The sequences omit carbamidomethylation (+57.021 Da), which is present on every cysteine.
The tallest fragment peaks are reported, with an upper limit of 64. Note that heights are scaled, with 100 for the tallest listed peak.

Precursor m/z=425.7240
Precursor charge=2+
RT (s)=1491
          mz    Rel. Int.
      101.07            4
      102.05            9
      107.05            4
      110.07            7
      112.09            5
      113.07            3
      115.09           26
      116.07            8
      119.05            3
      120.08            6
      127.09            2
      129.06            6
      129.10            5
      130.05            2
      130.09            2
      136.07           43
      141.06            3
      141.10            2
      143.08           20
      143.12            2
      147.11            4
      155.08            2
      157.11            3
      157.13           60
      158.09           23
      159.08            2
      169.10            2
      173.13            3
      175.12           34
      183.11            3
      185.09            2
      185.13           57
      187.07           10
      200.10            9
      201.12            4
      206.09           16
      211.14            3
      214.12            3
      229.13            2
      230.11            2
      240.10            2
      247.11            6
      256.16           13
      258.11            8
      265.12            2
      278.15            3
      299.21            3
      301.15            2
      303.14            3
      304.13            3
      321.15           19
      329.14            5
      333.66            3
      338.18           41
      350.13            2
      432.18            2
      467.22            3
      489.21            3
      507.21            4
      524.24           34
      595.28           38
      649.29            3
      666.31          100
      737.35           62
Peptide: IAAAGEYR - secure
Elemental formula: C37H59N11O12
Mass error: -1.2 ppm
Share of listed intensity explained: 85%
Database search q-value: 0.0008
Protein: H(+)-transporting two-sector ATPase (bma-vha-13, A0A0J9XZN0)
Location: 177-184
Order not shown by the fragments: none
Fragment annotation:
int AG-CO 101.07
imm(E) 102.05
imm(R-NH3) 112.09
int AA-CO 115.09
int AG 129.06
imm(Y) 136.07
int AA 143.08
y_1-H2O 157.11
a_2 157.13
y_1-NH3 158.09
int GE-CO 159.08
y_1 175.12
b_2 185.13
int GE 187.07
int AAG 200.10
int AAA 214.12
int AGE-H2O 240.10
b_3 256.16
int AGE 258.11
y_2-NH3 321.15
int AAGE 329.14
y_6++ 333.66
y_2 338.18
int GEY 350.13
y_3 467.22
y_4-NH3 507.21
y_4 524.24
y_5 595.28
y_6-NH3 649.29
y_6 666.31
y_7 737.35

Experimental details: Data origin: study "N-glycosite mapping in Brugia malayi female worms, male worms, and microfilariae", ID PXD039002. Origin (species): Brugia malayi. Sample conditions: material: microfilariae; time: microfilariae; treatment: PNGase F deglycosylation in 18O water; extract: total tryptic peptides (no enrichment). Digestion: trypsin. Instrument: Q Exactive; fragmentation: HCD.